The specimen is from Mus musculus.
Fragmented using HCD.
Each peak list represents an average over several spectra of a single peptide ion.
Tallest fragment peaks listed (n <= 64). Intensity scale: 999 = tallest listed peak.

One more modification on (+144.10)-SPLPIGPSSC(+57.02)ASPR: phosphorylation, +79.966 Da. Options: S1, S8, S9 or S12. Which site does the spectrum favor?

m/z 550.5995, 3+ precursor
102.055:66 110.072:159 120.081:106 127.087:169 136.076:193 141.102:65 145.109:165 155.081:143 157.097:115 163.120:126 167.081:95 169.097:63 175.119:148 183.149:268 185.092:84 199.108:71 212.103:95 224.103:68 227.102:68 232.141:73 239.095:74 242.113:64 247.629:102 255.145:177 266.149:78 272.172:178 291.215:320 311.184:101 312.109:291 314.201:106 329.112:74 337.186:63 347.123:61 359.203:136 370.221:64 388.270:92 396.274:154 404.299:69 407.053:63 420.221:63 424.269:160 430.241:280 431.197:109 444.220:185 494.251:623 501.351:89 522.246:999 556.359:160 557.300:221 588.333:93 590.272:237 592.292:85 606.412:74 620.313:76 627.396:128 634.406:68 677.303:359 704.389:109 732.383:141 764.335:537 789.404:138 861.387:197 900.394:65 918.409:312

S1 bears the modification, and the peptide is (+144.10)-S(+79.97)PLPIGPSSC(+57.02)ASPR. Putting the modification on S1 matches b3+ at 522.246, y7+ at 764.335 and y9+ at 918.409; putting it on S8 does not. When tested against b3+ at 522.246, y6+ at 677.303 and y7+ at 764.335, the placement at S1 holds and the placement at S9 does not. Checked against b3+ at 522.246, y6+ at 677.303 and y7+ at 764.335: S1 fits, no fit for S12.

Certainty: 99%
Labelled peaks: 175.119: y1+ | 272.172: y2+ | 359.203: y3+ | 430.241: y4+ | 590.272: y5+ | 677.303: y6+ | 764.335: y7+ | 861.387: y8+ | 431.197: y8++ | 918.409: y9+ | 312.109: b1+ | 522.246: b3+ | 732.383: b5+ | 789.404: b6+ | 255.145: y2-NH3+ | 900.394: y9-H2O+ | 311.184: b2-H3PO4+ | 424.269: b3-H3PO4+ | 634.406: b5-H3PO4+ | 494.251: a3+ | 704.389: a5+ | 127.087: internal-GP-CO | 155.081: internal-GP | 157.097: internal-PS-CO | 167.081: internal-PS-H2O | 185.092: internal-PS | 224.103: internal-GPS-H2O | 242.113: internal-GPS | 145.109: cleaved tag